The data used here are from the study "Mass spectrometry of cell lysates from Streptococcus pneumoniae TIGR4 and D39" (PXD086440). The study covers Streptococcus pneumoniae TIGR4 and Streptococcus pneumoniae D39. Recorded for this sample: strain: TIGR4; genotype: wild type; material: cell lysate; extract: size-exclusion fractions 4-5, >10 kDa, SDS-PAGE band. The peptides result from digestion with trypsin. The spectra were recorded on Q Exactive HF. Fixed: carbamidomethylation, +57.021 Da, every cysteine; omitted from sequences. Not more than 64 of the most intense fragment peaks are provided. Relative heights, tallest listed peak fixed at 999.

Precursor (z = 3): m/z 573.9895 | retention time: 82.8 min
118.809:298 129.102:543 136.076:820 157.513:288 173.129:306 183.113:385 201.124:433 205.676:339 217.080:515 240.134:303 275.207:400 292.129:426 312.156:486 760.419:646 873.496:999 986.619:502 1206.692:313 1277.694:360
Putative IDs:
1) LSEIAGYLLQDIEKK [90%]
Molecular formula: C78H130N18O25
Intensity explained: 79%
Backbone bonds with an ion: 6 of 14
From protein: DNA topoisomerase 4 subunit A (parC, P72525)
Residues: 123-137
Organism: Streptococcus pneumoniae
Order taken from the database: L1-S2, E3-I4, G6-L8, Q10-E13
Fragment annotation:
| m/z | ion |
|---|---|
| 873.496 | y7 |
| 136.076 | immonium Y |
| 760.419 | y6 |
| 129.102 | y1-18 |
| 217.080 | int(SE) |
| 312.156 | b3-18 |
| 201.124 | b2 |
| 292.129 | int(AGY) |
| 275.207 | y2 |
| 183.113 | b2-18 |
| 1277.694 | y11 |
| 1206.692 | y10 |
| 173.129 | a2 |